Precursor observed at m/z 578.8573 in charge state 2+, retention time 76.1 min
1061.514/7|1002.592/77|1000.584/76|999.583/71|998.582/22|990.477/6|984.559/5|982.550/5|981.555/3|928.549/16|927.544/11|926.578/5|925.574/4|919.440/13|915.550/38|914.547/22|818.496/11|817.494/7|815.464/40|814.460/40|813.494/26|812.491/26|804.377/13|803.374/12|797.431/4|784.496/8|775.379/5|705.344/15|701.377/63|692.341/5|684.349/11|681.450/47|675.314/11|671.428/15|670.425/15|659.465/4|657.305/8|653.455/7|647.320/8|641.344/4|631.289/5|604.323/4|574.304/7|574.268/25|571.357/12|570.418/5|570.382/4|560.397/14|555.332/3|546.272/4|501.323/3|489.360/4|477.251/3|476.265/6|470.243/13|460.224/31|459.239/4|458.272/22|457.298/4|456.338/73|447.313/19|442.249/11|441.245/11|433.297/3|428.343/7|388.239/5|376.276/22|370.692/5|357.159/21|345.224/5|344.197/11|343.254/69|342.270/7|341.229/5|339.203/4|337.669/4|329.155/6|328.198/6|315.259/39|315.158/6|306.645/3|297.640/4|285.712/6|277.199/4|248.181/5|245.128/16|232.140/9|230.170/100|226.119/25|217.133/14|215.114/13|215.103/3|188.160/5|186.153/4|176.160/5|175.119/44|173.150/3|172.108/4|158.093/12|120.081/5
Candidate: [+229.1629]-ILPQMIGR
Confidence: 0.99
Modifications: a TMT 6/10/11-plex tag on the N-terminus; Monoisotopic mass: 1155.7001 Da; Intensity explained: 45%; Observed mass: 1155.700 Da; Order taken from the database: none
Labelled peaks:
158.093,y1-NH3
175.119,y1
215.114,y2-NH3
230.170,intact tag
232.140,y2
315.259,a1
328.198,y3-NH3
339.203,internal-LPQ
343.254,b1
345.224,y3
357.159,internal-PQM
428.343,a2
456.338,b2
459.239,y4-NH3
470.243,internal-LPQM
476.265,y4
604.323,y5
653.455,a4
681.450,b4
684.349,y6-NH3
701.377,y6
784.496,a5
797.431,y7-NH3
812.491,b5
813.494,b5 M+1
814.460,y7
815.464,y7 M+1
925.574,b6

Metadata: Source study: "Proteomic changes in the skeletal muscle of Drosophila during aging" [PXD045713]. Source organism: Drosophila melanogaster. The sample: run type: fraction series; strain: w1118; material: thorax (skeletal muscle), male; mixed conditions: age 1 week and 8 weeks; fraction: 14. The sample was digested using trypsin. The spectra come from Orbitrap Fusion, and fragmentation was by HCD.